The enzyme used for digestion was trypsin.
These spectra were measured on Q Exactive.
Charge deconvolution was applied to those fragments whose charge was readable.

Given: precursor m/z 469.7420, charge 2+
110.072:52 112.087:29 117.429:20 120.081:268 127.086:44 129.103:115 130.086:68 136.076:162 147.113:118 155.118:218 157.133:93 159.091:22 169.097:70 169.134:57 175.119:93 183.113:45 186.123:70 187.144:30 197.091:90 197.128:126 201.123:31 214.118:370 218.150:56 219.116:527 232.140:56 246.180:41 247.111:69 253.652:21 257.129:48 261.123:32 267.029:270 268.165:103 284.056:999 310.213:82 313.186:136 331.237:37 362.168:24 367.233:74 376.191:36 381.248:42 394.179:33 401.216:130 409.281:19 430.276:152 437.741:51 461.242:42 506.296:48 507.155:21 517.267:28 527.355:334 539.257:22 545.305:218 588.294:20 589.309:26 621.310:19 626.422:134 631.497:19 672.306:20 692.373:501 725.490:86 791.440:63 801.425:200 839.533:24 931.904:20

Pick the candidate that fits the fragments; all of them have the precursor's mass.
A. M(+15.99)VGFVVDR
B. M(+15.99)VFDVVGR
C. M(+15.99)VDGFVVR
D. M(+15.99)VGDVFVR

Select B (M(+15.99)VFDVVGR). b and y ions matched: 4 for A, 8 for B, 4 for C and 4 for D.

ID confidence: very strong
Fragment matches:
| m/z | ion |
|---|---|
| 175.119 | y1 |
| 232.140 | y2 |
| 430.276 | y4 |
| 545.305 | y5 |
| 692.373 | y6 |
| 791.440 | y7 |
| 247.111 | b2 |
| 394.179 | b3 |
| 183.113 | b2-CH4SO |
| 219.116 | a2 |
| 437.741 | prec-CH4SO^2 |
| 362.168 | internal-VFD |
| 461.242 | internal-VFDV |
| 112.087 | R-NH3 immonium |
| 120.081 | F immonium |